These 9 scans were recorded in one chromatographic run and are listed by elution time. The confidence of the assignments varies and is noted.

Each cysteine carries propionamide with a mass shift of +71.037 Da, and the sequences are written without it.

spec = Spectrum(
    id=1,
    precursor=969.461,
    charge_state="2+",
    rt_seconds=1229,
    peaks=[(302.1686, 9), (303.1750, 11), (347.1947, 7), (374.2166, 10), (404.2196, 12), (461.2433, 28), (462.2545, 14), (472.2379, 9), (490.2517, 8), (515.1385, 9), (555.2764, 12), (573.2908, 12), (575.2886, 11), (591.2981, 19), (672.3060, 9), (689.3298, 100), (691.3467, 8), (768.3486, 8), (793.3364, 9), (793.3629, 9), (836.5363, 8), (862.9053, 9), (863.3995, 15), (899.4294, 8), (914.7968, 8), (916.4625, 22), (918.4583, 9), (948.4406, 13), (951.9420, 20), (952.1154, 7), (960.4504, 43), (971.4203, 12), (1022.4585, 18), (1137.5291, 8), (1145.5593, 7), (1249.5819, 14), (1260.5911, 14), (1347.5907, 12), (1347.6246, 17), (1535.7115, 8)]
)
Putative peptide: LTSTSTSDTQNINNSAQR (prob. 99%)
Fragment matches:
ion	m/z
b3	302.1686
y2	303.1750
y3	374.2166
y4	461.2433
a5	462.2545
b5-H2O	472.2379
b5	490.2517
y10^2	573.2908
y5	575.2886
b6	591.2981
y6-NH3	672.3060
y6	689.3298
y14^2	768.3486
b8	793.3629
y8-NH3	899.4294
y8	916.4625
precursor-H2O^2	960.4504
b10	1022.4585
y10	1145.5593
b12	1249.5819
y11	1260.5911
y12	1347.6246
y14	1535.7115

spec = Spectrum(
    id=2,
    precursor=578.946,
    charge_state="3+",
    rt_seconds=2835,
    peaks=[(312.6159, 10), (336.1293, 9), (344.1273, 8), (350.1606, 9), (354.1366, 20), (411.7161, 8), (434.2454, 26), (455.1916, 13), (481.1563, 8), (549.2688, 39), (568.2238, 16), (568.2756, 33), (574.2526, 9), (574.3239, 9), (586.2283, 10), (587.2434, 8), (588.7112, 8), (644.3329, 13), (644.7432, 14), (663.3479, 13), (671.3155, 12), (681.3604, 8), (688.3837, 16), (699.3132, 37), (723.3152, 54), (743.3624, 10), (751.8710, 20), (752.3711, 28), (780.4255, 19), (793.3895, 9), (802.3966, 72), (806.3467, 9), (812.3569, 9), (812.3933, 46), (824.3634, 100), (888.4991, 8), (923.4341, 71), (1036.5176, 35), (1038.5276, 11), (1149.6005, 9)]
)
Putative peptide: MTESHLLVTCDCLK (prob. 99%)
Fragment matches:
ion	m/z
b3-H2O	344.1273
b6^2	350.1606
y3	434.2454
int. TESH	455.1916
y4	549.2688
b5-H2O	568.2238
b5	586.2283
a6	671.3155
b6	699.3132
y5	723.3152
y12-NH3^2	743.3624
y12^2	751.8710
y12^2+i	752.3711
y13-H2O^2	793.3895
y13^2	802.3966
y6-H2O	806.3467
b7	812.3933
y6	824.3634
y7	923.4341
y8	1036.5176
y9	1149.6005

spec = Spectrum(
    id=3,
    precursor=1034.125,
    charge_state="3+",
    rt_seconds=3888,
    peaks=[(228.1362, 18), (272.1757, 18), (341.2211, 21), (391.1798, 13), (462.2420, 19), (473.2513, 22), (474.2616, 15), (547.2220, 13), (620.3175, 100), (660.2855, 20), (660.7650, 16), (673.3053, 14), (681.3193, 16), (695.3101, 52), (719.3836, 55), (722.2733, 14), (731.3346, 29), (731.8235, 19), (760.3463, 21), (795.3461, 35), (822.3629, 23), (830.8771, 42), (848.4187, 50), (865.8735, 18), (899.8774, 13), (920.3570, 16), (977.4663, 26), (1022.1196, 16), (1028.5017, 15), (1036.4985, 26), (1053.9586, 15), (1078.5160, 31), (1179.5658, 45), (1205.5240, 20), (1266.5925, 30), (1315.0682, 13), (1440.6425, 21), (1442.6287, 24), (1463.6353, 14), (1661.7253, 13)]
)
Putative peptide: NIIEATHM(ox)YDNAAEACSTTEEVFNSPR (prob. 99%)
Fragment matches:
ion	m/z
b2	228.1362
y2	272.1757
b3	341.2211
y4	473.2513
y5	620.3175
b12^2	695.3101
y6	719.3836
b14^2	795.3461
b15-NH3^2	822.3629
b15^2	830.8771
y7	848.4187
y8	977.4663
b19-NH3^2	1053.9586
y9	1078.5160
y10	1179.5658
y11	1266.5925
y12	1440.6425
b13-H2O	1442.6287
b26^2	1463.6353

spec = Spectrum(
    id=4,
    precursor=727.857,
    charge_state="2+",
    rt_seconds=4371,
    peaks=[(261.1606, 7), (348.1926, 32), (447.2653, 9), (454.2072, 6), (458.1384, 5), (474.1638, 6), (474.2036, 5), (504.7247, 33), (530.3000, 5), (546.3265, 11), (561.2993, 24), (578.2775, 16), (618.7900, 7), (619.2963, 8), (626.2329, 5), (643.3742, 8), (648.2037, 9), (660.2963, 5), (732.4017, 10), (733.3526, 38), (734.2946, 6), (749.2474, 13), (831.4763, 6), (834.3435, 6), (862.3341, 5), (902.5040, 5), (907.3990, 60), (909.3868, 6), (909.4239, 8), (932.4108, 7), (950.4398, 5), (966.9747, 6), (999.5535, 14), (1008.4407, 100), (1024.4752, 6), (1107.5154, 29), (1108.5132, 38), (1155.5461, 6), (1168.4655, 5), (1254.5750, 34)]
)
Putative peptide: SIFVTCGDWDLK (prob. 99%)
Fragment matches:
ion	m/z
int. IF	261.1606
b3	348.1926
b4	447.2653
y7^2	454.2072
int. GDWD	474.1638
y8^2	504.7247
b5-H2O	530.3000
y4	561.2993
y10-H2O^2	618.7900
y10-H2O^2+i	619.2963
y6	733.3526
y7	907.3990
y8	1008.4407
y9	1107.5154
y9+i	1108.5132
y10	1254.5750

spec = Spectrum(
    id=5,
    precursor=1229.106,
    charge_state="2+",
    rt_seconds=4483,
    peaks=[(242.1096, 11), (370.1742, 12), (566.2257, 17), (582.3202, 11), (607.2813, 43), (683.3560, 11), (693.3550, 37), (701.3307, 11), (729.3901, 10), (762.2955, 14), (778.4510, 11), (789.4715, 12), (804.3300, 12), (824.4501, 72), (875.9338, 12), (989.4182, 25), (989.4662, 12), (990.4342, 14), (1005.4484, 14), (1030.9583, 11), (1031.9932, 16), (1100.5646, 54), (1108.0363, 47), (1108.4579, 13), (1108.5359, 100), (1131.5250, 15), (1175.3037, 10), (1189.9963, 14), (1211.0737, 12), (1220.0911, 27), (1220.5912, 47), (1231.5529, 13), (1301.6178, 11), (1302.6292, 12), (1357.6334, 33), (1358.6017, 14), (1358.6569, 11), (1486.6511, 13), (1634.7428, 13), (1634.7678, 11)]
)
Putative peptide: ELPGSQVIFEGPTLGQQEDQER (prob. 60%)
Fragment matches:
ion	m/z
int. PGSQ	370.1742
int. PGSQVI	582.3202
b7-H2O	693.3550
b8	824.4501
y8	989.4182
b10	1100.5646
y20^2	1108.0363
y20^2+i	1108.5359
precursor-H2O^2	1220.0911
precursor-NH3^2	1220.5912
y12	1357.6334
y13	1486.6511

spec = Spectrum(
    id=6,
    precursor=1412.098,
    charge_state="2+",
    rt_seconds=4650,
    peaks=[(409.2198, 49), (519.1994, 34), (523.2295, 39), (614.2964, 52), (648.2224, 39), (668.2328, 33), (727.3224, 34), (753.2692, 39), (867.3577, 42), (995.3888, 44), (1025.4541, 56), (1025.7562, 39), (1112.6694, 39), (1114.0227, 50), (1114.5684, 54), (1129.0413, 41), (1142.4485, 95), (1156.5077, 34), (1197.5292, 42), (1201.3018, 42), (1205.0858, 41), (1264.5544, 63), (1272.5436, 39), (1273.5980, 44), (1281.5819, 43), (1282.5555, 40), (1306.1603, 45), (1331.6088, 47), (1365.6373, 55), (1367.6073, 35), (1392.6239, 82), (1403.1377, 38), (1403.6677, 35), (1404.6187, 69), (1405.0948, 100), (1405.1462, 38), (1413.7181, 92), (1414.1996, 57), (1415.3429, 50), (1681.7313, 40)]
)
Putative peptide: SEQSSM(ox)SIEFGQESPEQSLAMDFSR (prob. 90%)
Fragment matches:
ion	m/z
y3	409.2198
b5	519.1994
b6-H2O	648.2224
b7	753.2692
b9	995.3888
b10	1142.4485
y12	1367.6073
y15	1681.7313

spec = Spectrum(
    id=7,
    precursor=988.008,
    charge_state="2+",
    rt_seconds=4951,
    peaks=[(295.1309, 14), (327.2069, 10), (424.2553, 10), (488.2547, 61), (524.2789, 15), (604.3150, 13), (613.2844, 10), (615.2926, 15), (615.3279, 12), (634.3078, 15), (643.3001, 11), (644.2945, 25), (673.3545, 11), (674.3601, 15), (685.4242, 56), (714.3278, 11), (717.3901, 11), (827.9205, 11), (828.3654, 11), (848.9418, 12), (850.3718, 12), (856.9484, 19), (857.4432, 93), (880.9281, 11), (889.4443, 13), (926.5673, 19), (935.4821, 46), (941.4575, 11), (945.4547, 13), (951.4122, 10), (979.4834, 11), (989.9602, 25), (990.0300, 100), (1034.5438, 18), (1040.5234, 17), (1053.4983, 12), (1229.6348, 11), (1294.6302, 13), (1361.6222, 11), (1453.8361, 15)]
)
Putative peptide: SPTDEIANLVPSVQYVDK (prob. 90%)
Fragment matches:
ion	m/z
y4	524.2789
y5-H2O	634.3078
b6	643.3001
b7	714.3278
b8	828.3654
y8	935.4821
b9	941.4575
precursor-NH3^2	979.4834
y9	1034.5438
b10	1040.5234

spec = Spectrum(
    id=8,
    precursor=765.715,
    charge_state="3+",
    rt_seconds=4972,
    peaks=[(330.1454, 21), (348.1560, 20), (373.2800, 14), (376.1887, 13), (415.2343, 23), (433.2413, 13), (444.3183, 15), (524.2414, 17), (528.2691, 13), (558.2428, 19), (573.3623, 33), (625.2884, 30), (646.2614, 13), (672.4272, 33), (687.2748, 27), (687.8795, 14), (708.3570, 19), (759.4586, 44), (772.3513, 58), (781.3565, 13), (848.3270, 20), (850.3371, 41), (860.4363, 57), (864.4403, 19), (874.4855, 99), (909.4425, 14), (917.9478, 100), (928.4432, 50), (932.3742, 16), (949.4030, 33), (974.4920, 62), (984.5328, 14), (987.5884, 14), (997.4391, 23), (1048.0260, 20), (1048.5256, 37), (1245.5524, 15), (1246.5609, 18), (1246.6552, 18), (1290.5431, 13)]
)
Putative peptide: EAFLNTEDKGDSLDSVEALIK picked at isotope +1 (prob. 90%)
Fragment matches:
ion	m/z
b3-H2O	330.1454
b3	348.1560
y3	373.2800
y4	444.3183
y5	573.3623
y6	672.4272
y13^2	687.8795
y7	759.4586
y16^2	860.4363
y8	874.4855
y9	987.5884
y12	1246.6552
b12-NH3	1290.5431

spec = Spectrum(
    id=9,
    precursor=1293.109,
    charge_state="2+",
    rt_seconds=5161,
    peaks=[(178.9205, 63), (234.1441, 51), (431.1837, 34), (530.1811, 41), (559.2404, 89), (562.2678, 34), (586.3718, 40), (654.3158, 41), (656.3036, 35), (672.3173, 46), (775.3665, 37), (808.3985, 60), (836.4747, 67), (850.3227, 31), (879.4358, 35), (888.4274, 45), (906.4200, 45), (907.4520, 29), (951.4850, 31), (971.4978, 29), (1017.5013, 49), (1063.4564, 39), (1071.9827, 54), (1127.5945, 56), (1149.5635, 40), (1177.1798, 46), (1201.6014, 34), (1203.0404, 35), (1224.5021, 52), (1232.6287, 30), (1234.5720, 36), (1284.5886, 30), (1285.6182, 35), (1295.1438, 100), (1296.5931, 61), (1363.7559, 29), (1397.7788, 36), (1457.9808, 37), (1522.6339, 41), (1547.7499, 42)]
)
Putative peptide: EDSNILSFDSDGNQNILSSTLTSK (prob. 90%)
Fragment matches:
ion	m/z
y2	234.1441
b5	559.2404
b6-H2O	654.3158
b6	672.3173
y8	836.4747
b8-H2O	888.4274
b8	906.4200
precursor-NH3^2	1284.5886
b14	1522.6339
y15-NH3	1547.7499

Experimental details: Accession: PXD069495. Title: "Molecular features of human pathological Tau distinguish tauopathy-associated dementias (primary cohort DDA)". Species: Homo sapiens. Recorded for this sample: material: cerebral cortex; clinical group: chronic traumatic encephalopathy; extract: sarkosyl-insoluble fraction. Proteins were cut into peptides with trypsin. The experiment used timsTOF Pro as its mass spectrometer.